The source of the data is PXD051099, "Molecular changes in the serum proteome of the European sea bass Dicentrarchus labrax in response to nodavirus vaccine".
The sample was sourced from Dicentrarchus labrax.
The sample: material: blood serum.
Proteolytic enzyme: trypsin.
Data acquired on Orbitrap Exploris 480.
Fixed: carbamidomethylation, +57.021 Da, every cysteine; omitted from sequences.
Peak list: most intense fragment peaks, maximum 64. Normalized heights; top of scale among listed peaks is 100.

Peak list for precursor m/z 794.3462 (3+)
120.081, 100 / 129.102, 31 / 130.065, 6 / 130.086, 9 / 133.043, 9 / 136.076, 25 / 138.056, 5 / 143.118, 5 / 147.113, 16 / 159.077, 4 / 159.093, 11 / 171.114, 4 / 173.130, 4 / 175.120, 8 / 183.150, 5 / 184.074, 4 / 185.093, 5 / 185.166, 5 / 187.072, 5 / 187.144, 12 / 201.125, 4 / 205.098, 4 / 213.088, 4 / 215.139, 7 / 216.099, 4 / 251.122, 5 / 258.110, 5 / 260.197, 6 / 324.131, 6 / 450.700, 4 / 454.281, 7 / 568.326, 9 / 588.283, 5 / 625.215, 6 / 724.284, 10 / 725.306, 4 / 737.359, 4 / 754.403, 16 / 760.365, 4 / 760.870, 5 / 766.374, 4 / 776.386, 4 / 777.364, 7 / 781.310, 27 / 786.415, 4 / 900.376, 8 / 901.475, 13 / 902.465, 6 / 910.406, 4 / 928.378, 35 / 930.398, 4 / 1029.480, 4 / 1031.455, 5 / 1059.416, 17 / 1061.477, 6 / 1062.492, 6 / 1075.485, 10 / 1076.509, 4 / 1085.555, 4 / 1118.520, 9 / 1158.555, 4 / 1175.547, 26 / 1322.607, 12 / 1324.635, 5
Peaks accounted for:
* 147.11 = y1 +K
* 260.20 = y2 +I
* 454.28 = y4 +GH
* 568.33 = y5 +N
* 754.40 = y6 +W
* 901.48 = y7 +F
* 1118.52 = y9 +GC
* 1175.55 = y10 +G
* 588.28 = y10^2
* 1322.61 = y11 +F
* 187.07 = b2 +AD
* 324.13 = b3 +H
* 625.22 = b6 +ADD
* 724.28 = b7 +V
* 781.31 = b8 +G
* 928.38 = b9 +F
* 1059.42 = b10 +M
* 129.10 = y1-H2O
* 130.09 = y1-NH3
* 737.36 = y6-NH3
* 159.08 = a2
* 205.10 = int(GF)
* 120.08 = imm(F)
* 133.04 = imm(C(cam))
* 159.09 = imm(W)
Sequences that fit: {"ADHADDVGFMFGGCFWNGHIK": "99%"}
Elemental formula: C107H145N29O30S2
Precursor mass error: +0.6 ppm
Cleavages seen: 15 of 20
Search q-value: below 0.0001
Species: Dicentrarchus labrax
Measured neutral mass: 2380.017 Da
Residues the ladder does not order: A1-D2, A4-D6, G13-C14, G18-H19